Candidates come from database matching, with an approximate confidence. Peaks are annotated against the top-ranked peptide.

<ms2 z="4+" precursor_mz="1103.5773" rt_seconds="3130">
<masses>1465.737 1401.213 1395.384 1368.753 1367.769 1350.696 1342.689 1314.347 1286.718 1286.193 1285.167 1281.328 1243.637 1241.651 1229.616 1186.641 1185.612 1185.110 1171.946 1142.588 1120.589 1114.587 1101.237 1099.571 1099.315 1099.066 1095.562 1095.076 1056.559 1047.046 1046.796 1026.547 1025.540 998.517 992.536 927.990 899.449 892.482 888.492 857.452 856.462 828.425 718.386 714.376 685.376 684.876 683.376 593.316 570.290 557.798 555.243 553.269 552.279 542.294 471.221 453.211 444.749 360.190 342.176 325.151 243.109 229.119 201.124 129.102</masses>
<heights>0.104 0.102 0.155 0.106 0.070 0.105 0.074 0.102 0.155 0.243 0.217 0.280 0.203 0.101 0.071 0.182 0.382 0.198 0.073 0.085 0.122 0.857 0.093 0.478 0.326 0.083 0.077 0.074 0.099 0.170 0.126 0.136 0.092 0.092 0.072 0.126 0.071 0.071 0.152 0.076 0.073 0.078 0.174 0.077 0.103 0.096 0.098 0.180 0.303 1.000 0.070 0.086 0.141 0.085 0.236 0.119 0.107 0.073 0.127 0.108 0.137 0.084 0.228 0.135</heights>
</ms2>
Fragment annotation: {"y(6)": 718.386, "y(8)": 888.492, "y(8)^2+": 444.749, "y(10)": 1114.587, "y(10)^2+": 557.798, "y(11)": 1185.612, "y(11)^2+": 593.316, "y(13)^2+": 714.376, "y(15)^2+": 828.425, "y(16)^2+": 892.482, "y(17)^2+": 927.990, "y(20)^2+": 1120.589, "y(21)^2+": 1185.110, "y(22)^2+": 1241.651, "y(23)^2+": 1285.167, "y(24)^2+": 1350.696, "y(25)^2+": 1401.213, "y(26)^2+": 1465.737, "y(33)^3+": 1243.637, "y(34)^3+": 1281.328, "y(35)^3+": 1314.347, "b(2)": 229.119, "b(4)": 471.221, "b(5)": 570.290, "b(6)": 683.376, "b(8)": 899.449, "b(9)": 998.517, "b(12)": 1368.753, "b(12)^2+": 684.876, "b(15)^2+": 856.462, "y(19)-H2O^2+": 1047.046, "b(3)-H2O": 325.151, "b(4)-H2O": 453.211, "b(5)-H2O": 552.279, "b(5)-NH3": 553.269, "b(20)-NH3^2+": 1142.588, "a(2)": 201.124, "a(5)": 542.294, "p-H2O^4+": 1099.066, "p-NH3^4+": 1099.315, "int NQ": 243.109, "int VNQ": 342.176, "b(12)^2+ isotope": 685.376, "p-NH3^4+ isotope": 1099.571}
Assignment: EVNQVISEVLKEIETMSLEEQQAKLDELAPEGLGQKTER (50%); or EVNQVISEVLKEIETMSLEEQQAKLDEIAPEGLGQKTER (50%)
I/L variants: identical fragment masses.

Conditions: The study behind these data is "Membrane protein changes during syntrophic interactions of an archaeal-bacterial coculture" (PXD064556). The study's record names Nitratidesulfovibrio vulgaris str. Hildenborough and Methanococcus maripaludis S2. Sample details: treatment: monoculture; material: whole cells; medium: CCMA medium, anaerobic, 37 °C; time: stationary phase. The protease here was trypsin. Mass spectrometer: Orbitrap Exploris 480. Fragmentation method: HCD.